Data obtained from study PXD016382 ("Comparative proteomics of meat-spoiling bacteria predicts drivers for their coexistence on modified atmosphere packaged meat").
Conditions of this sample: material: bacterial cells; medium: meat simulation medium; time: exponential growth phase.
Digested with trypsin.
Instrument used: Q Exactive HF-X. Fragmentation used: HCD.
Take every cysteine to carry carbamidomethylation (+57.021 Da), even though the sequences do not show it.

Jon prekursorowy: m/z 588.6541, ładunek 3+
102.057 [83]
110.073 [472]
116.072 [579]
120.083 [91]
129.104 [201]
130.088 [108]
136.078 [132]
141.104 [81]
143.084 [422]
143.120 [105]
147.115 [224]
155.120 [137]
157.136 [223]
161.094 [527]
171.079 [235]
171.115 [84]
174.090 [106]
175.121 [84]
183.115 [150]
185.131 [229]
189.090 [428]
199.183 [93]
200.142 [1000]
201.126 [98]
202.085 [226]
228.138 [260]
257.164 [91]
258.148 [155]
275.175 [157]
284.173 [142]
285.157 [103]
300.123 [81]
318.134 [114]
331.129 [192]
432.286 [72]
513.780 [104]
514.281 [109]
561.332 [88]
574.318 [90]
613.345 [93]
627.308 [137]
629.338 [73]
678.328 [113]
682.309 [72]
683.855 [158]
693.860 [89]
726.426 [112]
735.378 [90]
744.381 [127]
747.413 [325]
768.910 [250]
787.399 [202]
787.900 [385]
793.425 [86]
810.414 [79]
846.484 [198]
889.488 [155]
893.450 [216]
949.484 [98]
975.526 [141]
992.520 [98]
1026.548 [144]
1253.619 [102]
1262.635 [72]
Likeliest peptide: NIGIISNEIKEYDQK
Reliability: 99%
Formula: C77H126N20O27
Monoisotopic mass: 1762.9101 Da
Precursor mass error: +17.2 ppm
Bond coverage: 8 of 14
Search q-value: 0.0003
Order not shown by the fragments: N1-I2, S6-I9, E11-D13
Marked peaks:
147.12 y1
275.18 y2
682.31 y5
810.41 y6
1253.62 y10
627.31 y10 2+
683.86 y11 2+
768.91 y13 2+
228.14 b2
285.16 b3
129.10 y1-H2O
130.09 y1-NH3
258.15 y2-NH3
200.14 a2
257.16 a3
102.06 immonium E
136.08 immonium Y
Probable second peptide in the scan: NSEVWETLAK [z=2] - b2 202.09, b3 331.13, y4 432.29, y5 561.33, y6 747.41, y7 846.48, y8 975.53